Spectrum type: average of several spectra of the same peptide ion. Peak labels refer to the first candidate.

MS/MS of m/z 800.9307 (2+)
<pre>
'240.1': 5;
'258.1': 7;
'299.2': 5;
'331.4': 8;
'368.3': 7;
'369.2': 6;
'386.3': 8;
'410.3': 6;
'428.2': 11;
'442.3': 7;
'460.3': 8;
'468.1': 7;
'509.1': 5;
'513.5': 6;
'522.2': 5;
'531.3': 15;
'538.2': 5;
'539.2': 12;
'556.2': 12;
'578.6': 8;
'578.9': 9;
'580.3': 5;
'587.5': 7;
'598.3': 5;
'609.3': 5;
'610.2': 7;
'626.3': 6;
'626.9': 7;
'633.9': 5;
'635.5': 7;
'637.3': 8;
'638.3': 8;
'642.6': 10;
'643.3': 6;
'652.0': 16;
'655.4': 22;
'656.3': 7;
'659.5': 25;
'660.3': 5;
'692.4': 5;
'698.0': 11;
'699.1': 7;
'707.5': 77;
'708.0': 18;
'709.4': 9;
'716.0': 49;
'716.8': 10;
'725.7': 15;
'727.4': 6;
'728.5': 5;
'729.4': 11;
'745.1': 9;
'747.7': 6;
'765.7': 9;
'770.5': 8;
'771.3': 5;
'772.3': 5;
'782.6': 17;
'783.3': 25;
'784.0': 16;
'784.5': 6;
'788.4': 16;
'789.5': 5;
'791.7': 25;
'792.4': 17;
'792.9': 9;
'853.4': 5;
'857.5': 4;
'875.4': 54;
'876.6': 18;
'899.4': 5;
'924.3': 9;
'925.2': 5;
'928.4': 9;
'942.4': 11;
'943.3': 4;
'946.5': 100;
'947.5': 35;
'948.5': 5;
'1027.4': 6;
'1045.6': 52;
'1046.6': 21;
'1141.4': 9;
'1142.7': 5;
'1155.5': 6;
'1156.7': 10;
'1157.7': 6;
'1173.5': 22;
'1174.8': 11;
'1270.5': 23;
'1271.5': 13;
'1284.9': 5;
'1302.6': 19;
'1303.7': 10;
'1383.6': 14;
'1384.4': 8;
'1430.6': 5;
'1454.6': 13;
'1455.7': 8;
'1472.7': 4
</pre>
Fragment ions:
y(3) 331.4
y(4) 460.3
y(5) 531.3
y(6) 659.5
y(7) 788.4
y(8) 875.4
y(9) 946.5
y(10) 1045.6
y(11) 1173.5
y(11) 2+ 587.5
y(12) 1302.6
y(12) 2+ 652.0
y(13) 1430.6
y(13) 2+ 716.0
y(14) 2+ 765.7
b(3) 299.2
b(4) 428.2
b(5) 556.2
b(6) 655.4
b(9) 942.4
b(11) 1141.4
b(12) 1270.5
b(13) 1383.6
b(14) 1454.6
y(4)-H2O 442.3
y(8)-H2O 857.5
y(9)-H2O 928.4
y(10)-H2O 1027.4
y(11)-H2O 1155.5
b(4)-H2O 410.3
b(5)-H2O 538.2
b(5)-NH3 539.2
b(6)-H2O 637.3
b(6)-NH3 638.3
b(7)-NH3 709.4
b(9)-H2O 924.3
precursor-H2O 2+ 791.7
b(6) iso1 656.3
y(7) iso1 789.5
y(8) iso1 876.6
b(9)-H2O iso1 925.2
b(9) iso1 943.3
y(9) iso1 947.5
y(10) iso1 1046.6
b(12) iso1 1271.5
y(12) iso1 1303.7
b(13) iso1 1384.4
b(14) iso1 1455.7
Candidates, best first:
#1 AVQEQVASEKAELAK	very high, 99%
Formula: C68H117N19O25
Monoisotopic mass: 1599.8468 Da
Intensity explained: 61%
Protein match: Phosphoenolpyruvate-protein phosphotransferase (ptsI, P08839)
Species: Escherichia coli
Residues the ladder does not order: none

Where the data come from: The biological source of the sample is Escherichia coli. The method of fragmentation was CID. MS2 resolution: low (0.5 m/z tolerance).